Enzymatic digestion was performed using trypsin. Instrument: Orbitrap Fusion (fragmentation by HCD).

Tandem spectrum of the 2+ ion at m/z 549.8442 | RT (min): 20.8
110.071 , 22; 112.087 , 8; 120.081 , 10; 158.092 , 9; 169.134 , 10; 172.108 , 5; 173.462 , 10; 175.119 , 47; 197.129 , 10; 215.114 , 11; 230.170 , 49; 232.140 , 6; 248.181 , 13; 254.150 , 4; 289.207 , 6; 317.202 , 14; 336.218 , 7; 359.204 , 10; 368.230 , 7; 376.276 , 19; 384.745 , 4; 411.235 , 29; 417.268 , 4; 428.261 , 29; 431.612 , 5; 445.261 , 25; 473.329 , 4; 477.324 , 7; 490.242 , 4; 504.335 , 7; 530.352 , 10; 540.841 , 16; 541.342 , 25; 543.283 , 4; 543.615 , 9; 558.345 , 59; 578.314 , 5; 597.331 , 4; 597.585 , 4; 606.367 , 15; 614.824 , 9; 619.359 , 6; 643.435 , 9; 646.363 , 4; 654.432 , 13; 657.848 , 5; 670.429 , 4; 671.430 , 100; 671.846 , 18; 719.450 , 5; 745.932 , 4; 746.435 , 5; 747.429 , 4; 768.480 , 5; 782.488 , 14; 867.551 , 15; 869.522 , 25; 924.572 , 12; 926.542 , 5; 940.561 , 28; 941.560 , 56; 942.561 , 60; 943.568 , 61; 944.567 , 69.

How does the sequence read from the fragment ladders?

From precursor m/z 549.8442 and charge 2+, the neutral mass comes to 1097.674 Da.

y series (read from the C-terminus; start 19.018, water plus a proton):
y1 175.119: +156.101 = R
y2 232.140: +57.021 = G
y4 428.261: +196.121 = tentatively P + V, order unknown
y5 541.342: +113.081 = L/I
y6 654.432: +113.090 = L/I
y7 782.488: +128.056 = Q
Remaining mass between the last y ion and MH+: 316.19 = S with the terminal +229.16

b ladder as read from the N-terminus, with a proton (1.007) as the base:
b1 317.202: +316.195 = S with the terminal +229.16
b2 445.261: +128.059 = Q
b3 558.345: +113.084 = L/I
b4 671.430: +113.085 = L/I
b5 768.480: +97.050 = P
b6 867.551: +99.071 = V
b7 924.572: +57.021 = G
Final b -> MH+ less water: 156.10 = R

The matched peptide reads [+229.1629]-SQLLPVGR and has a calculated mass of 1097.676 Da. The steps do not tell L from I, so the letters chosen there are not shown by the ladders.

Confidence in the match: 0.99
Assignments:
imm R-NH3 112.087
y1-NH3 158.092
int PV-CO 169.134
y1 175.119
int PV 197.129
y2-NH3 215.114
tag ion 230.170
y2 232.140
int PVG 254.150
a1 289.207
b1 317.202
y4-NH3 411.235
a2 417.268
y4 428.261
b2 445.261
a3 530.352
precursor-H2O 2+ 540.841
y5 541.342
b3 558.345
a4 643.435
y6 654.432
b4 671.430
b5 768.480
y7 782.488
b6 867.551
b7 924.572